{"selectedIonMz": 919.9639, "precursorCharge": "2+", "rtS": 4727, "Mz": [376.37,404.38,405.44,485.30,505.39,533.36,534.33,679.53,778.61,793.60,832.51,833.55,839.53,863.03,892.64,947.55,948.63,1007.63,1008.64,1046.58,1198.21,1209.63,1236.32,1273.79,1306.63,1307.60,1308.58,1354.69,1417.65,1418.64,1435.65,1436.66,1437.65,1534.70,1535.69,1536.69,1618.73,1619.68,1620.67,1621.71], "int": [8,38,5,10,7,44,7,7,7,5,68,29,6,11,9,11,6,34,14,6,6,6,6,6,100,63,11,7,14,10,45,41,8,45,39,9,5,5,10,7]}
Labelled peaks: [(485.30, "y3"), (832.51, "y6"), (947.55, "y7"), (1046.58, "y8"), (1209.63, "y9"), (1306.63, "y10"), (1435.65, "y11"), (404.38, "b1"), (533.36, "b2"), (793.60, "b4"), (892.64, "b5"), (1007.63, "b6"), (1354.69, "b9"), (1417.65, "y11-H2O"), (376.37, "a1"), (505.39, "a2"), (405.44, "b1 M+1"), (534.33, "b2 M+1"), (833.55, "y6 M+1"), (948.63, "y7 M+1"), (1008.64, "b6 M+1"), (1307.60, "y10 M+1"), (1418.64, "y11-H2O M+1"), (1436.66, "y11 M+1")]
Possible peptides: {"(+304.21)-VEPYVDFAEFYR": 0.99}
Modified residues: an iTRAQ 8-plex tag on the N-terminus
Molecular formula: C81[13C]7H123N18[15N]O24
Theoretical neutral mass: 1837.9194 Da
Share of listed intensity explained: 76%
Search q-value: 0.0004
Protein: TGF-beta activated kinase 1/MAP3K7 binding protein 1 (Tab1, A0A0U1RRU5)
Observed mass: 1837.913 Da
Order taken from the database: F7-E9, F10-R12

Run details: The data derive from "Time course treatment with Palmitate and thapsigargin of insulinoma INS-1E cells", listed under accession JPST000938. Organism: Rattus rattus. Recorded for this sample: material: INS-1E insulinoma cells; strain: INS-1E. The enzyme used for digestion was trypsin. Fragmentation: CID; instrument: LTQ Orbitrap Velos. Expect fragment mass errors of up to 0.5 m/z.